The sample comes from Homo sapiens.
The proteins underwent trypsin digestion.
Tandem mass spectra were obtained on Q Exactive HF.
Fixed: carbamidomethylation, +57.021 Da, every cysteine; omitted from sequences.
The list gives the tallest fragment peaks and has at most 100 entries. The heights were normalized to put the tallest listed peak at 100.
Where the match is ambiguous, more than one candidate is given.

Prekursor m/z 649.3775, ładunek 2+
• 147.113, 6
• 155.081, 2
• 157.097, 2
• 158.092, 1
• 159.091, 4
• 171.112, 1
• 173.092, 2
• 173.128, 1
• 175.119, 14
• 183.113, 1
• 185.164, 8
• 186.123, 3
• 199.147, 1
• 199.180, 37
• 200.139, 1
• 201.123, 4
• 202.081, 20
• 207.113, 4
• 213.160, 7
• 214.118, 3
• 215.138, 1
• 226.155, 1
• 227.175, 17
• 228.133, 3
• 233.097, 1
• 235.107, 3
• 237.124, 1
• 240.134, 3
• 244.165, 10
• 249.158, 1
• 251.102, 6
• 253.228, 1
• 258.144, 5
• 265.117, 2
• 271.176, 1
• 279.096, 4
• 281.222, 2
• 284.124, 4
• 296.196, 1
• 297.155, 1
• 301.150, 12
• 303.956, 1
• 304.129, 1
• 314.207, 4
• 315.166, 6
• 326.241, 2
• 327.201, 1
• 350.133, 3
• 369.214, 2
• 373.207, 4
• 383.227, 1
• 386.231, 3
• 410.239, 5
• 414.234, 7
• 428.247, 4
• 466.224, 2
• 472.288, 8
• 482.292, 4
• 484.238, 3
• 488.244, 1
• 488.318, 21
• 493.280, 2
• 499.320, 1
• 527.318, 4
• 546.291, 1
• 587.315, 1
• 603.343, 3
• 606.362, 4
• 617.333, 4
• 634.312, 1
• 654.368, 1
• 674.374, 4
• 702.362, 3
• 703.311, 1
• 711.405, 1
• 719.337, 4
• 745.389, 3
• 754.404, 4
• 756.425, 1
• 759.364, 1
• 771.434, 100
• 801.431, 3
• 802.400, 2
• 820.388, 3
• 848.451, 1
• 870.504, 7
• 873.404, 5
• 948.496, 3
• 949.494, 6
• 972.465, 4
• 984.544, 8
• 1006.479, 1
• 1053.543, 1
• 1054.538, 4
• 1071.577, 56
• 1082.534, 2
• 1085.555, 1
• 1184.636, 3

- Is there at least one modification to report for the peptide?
  The answer is no.

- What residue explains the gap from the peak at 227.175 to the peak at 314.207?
  Peak-to-peak difference 87.032; matches serine (S), residue mass 87.032.

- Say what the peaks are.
  y1 at 175.119 | y4 at 488.318 | y5 at 603.343 | y7 at 771.434 | y8 at 870.504 | y9 at 984.544 | y10 at 1071.577 | b2 at 227.175 | b3 at 314.207 | b4 at 428.247 | b5 at 527.318 | y1-NH3 at 158.092 | y2-NH3 at 271.176 | y7-NH3 at 754.404 | b3-H2O at 296.196 | b4-H2O at 410.239 | b6-H2O at 606.362 | a2 at 199.180 | a5 at 499.320 | int IS-CO at 173.128 | int IS-H2O at 183.113 | int NV-CO at 186.123 | int IS at 201.123 | int SN at 202.081 | int NV at 214.118 | int PAD at 284.124 | int ISN-H2O at 297.155 | int SNV at 301.150 | int ISN at 315.166 | int ISNV at 414.234 | int PADSL at 484.238

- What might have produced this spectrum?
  {"IISNVPADSLIR": "very high"}

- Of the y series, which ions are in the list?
  y1, y4, y5, y7, y8, y9 and y10.

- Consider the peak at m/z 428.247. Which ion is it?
  The ion b4 accounts for m/z 428.247: the first 4 residues (IISN), charge 1+.

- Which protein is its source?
  Tyrosine-protein kinase BAZ1B (BAZ1B, Q9UIG0), residues 232 to 243.